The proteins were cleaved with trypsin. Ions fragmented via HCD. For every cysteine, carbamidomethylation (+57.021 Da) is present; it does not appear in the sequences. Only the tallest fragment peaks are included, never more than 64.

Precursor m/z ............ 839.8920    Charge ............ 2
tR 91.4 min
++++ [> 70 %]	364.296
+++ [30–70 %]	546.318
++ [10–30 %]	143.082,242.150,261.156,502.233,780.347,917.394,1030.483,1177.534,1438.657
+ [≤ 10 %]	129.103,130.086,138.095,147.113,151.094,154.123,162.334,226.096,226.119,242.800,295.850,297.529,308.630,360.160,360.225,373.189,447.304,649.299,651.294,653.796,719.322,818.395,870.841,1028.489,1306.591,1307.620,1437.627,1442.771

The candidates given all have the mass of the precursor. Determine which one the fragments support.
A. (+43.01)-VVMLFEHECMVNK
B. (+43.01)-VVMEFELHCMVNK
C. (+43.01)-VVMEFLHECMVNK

C fits best.

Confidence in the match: confident
Ions assigned:
y1+	147.113
y2+	261.156
y3+	360.225
y5+	651.294
y6+	780.347
y7+	917.394
y8+	1030.483
y9+	1177.534
y10+	1306.591
y10++	653.796
y11+	1437.627
y11++	719.322
b1+	143.082
b2+	242.150
b3+	373.189
b4+	502.233
b5+	649.299
b8+	1028.489
y1-H2O+	129.103
y1-NH3+	130.086
int. VME	360.160